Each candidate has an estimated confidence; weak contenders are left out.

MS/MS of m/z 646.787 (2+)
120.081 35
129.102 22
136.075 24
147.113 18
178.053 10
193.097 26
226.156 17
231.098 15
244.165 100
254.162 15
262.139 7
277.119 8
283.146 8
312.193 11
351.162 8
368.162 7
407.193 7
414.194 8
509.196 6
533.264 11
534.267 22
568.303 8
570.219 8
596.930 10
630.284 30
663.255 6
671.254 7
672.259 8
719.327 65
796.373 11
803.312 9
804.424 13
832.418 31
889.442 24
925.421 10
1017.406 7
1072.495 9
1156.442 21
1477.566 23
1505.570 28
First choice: GYFEYIEEN(deam)K
Probability correct: 85%
Mods: deamidation on N9
Molecular formula: C60H81N11O21
Explained intensity: 24%
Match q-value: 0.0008
Observed mass: 1291.559 Da
Labelled peaks: 147.113 y(1), 262.139 y(2), 796.373 y(6), 925.421 y(7), 1072.495 y(8), 368.162 b(3), 129.102 y(1)-H2O, 193.097 a(2), 120.081 imm F, 136.075 imm Y

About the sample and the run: The sample comes from Homo sapiens. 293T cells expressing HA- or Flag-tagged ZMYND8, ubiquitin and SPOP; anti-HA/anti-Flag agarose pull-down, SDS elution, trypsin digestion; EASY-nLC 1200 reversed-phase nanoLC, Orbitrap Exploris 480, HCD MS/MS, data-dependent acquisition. Sample conditions: strain: HEK293T; material: cell lysate immunoprecipitate; genotype: overexpression of tagged ZMYND8, ubiquitin and SPOP. The digesting enzyme was trypsin. Processing: isotope clusters collapsed and converted to charge 1; other peaks left as measured.